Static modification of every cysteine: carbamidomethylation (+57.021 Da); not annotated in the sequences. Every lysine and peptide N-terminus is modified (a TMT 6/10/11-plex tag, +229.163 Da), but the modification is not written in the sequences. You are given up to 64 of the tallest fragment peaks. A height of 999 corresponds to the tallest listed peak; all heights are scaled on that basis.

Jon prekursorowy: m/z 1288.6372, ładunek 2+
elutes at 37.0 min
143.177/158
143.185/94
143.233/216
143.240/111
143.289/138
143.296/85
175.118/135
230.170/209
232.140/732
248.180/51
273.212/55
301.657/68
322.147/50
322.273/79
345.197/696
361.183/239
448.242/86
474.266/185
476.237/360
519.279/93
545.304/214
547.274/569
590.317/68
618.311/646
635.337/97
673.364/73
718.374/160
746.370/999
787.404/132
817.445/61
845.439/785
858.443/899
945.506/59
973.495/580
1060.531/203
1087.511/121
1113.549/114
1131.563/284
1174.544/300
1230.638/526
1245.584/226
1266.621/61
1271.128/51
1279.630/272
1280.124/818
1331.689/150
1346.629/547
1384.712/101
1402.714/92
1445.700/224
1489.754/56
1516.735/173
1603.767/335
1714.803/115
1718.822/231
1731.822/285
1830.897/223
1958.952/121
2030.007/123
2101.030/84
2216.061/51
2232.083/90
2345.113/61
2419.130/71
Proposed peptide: DMAAQVQSAVTASNDANQALEGR
Reliability: 99%
Formula: C101[13C]4H175N32[15N]O40S; Theoretical neutral mass: 2575.2499 Da; Mass error: +3.8 ppm; Share of listed intensity explained: 89%; Cleavages seen: 21 of 22; Protein: Uncharacterized protein (DQK91_13255, A0A6P1ZG23); Position in protein: 65-87; Observed mass: 2575.260 Da; Stretches of unproven order: N14-D15
Peaks accounted for: b5 at 746.370; y8 at 858.443; precursor-NH3^2 at 1280.124; b6 at 845.439; y2 at 232.140; b1 at 345.197; b4 at 618.311; b7 at 973.495; b3 at 547.274; y13 at 1346.629; b10 at 1230.638; b2 at 476.237; y11 at 1174.544; y17 at 1731.822; b9 at 1131.563; precursor-H2O^2 at 1279.630; y3 at 361.183; b15 at 1718.822; y12 at 1245.584; y14 at 1445.700; y18 at 1830.897; y5 at 545.304; whole tag at 230.170; b8 at 1060.531; y4 at 474.266; y15 at 1516.735; a5 at 718.374; b11 at 1331.689; y1 at 175.118; y7 at 787.404; y20 at 2030.007; y19 at 1958.952; y10 at 1087.511; y17-NH3 at 1714.803; b9-H2O at 1113.549; b12-H2O at 1384.712; a3 at 519.279; b12 at 1402.714; y22 at 2232.083; a2 at 448.242; y21 at 2101.030; y6 at 673.364; a4 at 590.317; b21 at 2345.113; a6 at 817.445; a7 at 945.506; b13 at 1489.754; b20 at 2216.061

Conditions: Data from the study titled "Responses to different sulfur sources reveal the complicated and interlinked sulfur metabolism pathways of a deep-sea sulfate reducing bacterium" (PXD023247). Sampled organism(s): Oceanidesulfovibrio marinus. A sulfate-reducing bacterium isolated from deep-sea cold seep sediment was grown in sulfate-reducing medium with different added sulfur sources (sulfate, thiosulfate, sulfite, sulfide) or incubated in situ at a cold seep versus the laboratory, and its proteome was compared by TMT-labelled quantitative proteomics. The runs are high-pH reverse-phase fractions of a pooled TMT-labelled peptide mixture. The sample: run type: fraction series; strain: CS1; material: cells. enzyme=trypsin. Instrument: Q Exactive Plus; fragmentation: HCD.